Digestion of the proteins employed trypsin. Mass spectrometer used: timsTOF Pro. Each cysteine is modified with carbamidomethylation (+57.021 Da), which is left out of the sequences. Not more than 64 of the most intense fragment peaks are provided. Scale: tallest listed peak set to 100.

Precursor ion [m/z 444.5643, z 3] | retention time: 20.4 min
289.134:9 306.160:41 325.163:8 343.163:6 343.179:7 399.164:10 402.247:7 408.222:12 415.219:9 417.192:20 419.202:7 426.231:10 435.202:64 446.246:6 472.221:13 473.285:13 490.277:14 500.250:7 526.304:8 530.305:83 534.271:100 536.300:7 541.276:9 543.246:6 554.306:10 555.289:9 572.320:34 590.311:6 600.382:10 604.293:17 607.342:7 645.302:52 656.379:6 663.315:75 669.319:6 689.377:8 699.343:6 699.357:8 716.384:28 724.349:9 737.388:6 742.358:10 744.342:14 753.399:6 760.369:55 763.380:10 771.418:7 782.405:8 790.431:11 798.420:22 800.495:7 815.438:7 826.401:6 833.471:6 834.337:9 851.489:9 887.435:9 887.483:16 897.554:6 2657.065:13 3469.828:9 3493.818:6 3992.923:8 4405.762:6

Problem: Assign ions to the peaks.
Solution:
306.160	y(2)+ +MR
435.202	y(3)+ +E
534.271	y(4)+ +V
663.315	y(5)+ +E
760.369	y(6)+ +P
572.320	b(4)+
798.420	b(6)+ +PE
289.134	y(2)-NH3+
417.192	y(3)-H2O+
645.302	y(5)-H2O+
742.358	y(6)-H2O+
554.306	b(4)-H2O+
555.289	b(4)-NH3+
541.276	internal-KWEP

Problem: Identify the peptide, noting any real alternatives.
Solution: KKWEPEVEMR - 0.99